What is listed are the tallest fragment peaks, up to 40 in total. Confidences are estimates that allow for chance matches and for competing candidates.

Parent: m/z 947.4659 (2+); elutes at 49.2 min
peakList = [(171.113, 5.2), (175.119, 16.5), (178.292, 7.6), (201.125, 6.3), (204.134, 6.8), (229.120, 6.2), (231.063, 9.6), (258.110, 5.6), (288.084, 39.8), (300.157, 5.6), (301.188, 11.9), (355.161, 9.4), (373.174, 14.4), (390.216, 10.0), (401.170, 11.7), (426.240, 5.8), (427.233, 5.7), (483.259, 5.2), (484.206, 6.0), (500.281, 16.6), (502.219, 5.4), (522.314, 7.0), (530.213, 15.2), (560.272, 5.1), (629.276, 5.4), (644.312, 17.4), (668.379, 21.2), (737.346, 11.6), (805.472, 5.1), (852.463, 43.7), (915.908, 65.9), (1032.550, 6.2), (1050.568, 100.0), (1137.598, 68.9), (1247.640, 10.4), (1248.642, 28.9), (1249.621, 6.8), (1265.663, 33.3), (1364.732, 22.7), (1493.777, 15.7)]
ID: DDGIEVQSPTPSPAPVER, probability 99%
Formula: C80H128N22O31 | Calculated monoisotopic mass: 1892.9116 Da | Precursor error: +3.0 ppm | Matched intensity: 73% | Backbone bonds with an ion: 11 of 17 | Order not fixed by the main ion series: P9-T10, P11-S12, P13-A14, P15-E17
Fragment assignments:
1050.568 y10
1137.598 y11
852.463 y8
288.084 b3
1265.663 y12
1248.642 y12-NH3
1364.732 y13
668.379 y6
500.281 y4
175.119 y1
1493.777 y14
530.213 b5
373.174 a4
401.170 b4
1247.640 y12-H2O
231.063 b2
201.125 internal EV-CO
229.120 internal EV
1032.550 y10-H2O
300.157 internal GIE
502.219 a5
629.276 b6
483.259 y4-NH3
171.113 internal GI

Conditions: Species of origin: Zalophus californianus. Conditions of this sample: material: cerebrospinal fluid; setting: stranded animals in rehabilitation, collected post-mortem. Peptides were produced with trypsin as the protease. Analysis was carried out on Orbitrap Fusion Lumos.